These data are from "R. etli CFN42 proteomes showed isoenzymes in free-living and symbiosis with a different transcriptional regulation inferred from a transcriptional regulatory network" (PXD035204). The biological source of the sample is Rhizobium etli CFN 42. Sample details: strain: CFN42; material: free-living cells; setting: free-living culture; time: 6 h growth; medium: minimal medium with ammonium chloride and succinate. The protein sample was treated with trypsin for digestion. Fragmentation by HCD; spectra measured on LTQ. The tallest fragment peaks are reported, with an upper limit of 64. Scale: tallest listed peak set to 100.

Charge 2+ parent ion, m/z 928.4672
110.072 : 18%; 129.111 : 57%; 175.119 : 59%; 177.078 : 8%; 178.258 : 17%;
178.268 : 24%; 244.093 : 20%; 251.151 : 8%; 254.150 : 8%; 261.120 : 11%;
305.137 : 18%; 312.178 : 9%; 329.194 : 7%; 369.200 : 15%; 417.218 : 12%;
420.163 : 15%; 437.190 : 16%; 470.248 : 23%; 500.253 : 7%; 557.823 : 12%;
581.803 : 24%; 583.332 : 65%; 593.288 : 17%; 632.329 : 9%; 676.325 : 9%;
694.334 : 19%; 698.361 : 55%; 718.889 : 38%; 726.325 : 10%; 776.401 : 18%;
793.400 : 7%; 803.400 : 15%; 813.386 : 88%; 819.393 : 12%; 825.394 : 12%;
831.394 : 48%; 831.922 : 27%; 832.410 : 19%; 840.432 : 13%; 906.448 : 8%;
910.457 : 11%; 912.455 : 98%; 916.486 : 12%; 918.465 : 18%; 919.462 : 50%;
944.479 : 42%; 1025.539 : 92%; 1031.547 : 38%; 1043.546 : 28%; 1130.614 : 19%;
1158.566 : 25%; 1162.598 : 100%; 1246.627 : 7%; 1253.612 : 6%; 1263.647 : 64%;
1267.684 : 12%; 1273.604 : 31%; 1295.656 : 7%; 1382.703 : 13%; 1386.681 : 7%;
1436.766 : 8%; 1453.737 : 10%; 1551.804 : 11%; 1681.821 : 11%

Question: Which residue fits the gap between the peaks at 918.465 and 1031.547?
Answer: That is a gap of 113.082, so it matches leucine or isoleucine (L/I) (residue mass 113.084).

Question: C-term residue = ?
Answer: That is arginine (R).

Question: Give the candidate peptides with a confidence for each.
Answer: GTIMADHVIVC[+57.0215]AGLWGR (confident, 99%)

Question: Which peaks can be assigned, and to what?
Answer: y1 at 175.119 | p-H2O²⁺ at 919.462 | y9 at 1031.547 | y10 at 1130.614 | b16-H2O²⁺ at 832.410 | imm. H at 110.072 | y8 at 918.465 | y12 at 1382.703 | y15-H2O²⁺ at 840.432 | y11 at 1267.684 | y7 at 819.393 | b8 at 825.394 | internal-TIMA at 417.218 | b16 at 1681.821 | y13 at 1453.737 | b7 at 726.325 | b3-H2O at 254.150